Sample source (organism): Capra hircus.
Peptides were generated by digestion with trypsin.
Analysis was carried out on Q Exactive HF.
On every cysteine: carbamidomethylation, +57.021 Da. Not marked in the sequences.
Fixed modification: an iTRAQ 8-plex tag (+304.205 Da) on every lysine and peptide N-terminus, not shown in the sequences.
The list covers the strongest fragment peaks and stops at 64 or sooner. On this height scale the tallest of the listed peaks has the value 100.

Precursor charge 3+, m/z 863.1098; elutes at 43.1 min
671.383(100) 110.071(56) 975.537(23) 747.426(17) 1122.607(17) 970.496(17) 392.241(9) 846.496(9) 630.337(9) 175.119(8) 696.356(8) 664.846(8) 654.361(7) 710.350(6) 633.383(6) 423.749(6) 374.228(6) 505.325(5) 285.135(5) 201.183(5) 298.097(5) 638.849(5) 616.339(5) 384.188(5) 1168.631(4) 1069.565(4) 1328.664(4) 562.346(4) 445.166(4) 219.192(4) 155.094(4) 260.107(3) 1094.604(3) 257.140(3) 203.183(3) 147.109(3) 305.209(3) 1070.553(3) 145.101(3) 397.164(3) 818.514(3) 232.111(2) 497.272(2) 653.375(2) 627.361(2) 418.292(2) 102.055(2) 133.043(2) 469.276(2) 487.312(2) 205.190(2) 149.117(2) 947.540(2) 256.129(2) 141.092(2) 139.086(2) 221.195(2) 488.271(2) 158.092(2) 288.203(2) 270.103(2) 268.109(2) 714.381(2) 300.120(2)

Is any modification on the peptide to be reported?
None.

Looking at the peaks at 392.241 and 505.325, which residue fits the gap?
A gap of 113.084 fits leucine or isoleucine (L/I), residue mass 113.084.

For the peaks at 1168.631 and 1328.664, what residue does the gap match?
Observed 160.033, residue mass 160.031, matched to cysteine (C) with carbamidomethylation.

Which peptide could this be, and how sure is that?
1) SIGANVEFHCVVPSDPGTQLR	almost certain, 99%

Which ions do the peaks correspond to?
671.383	y6
110.071	immonium H
975.537	b7
747.426	b5
1122.607	b8
970.496	y9
392.241	b1
846.496	b6
630.337	b9++
175.119	y1
654.361	y6-NH3
710.350	b10++
633.383	b4
505.325	b2
285.135	int. FH
298.097	int. HC
384.188	int. PGTQ
1168.631	y11
1069.565	y10
1328.664	y12
562.346	b3
445.166	int. FHC
260.107	int. CV
257.140	int. FH-CO
305.209	whole tag
397.164	int. HCV
232.111	int. CV-CO
497.272	int. PGTQL
653.375	y6-H2O
102.055	immonium E
133.043	immonium C(cam)
487.312	b2-H2O
947.540	a7
256.129	int. PGT
158.092	y1-NH3
288.203	y2
270.103	int. HC-CO
300.120	int. PSD

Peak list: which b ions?
b1, b2, b3, b4, b5, b6, b7, b8, b9 and b10.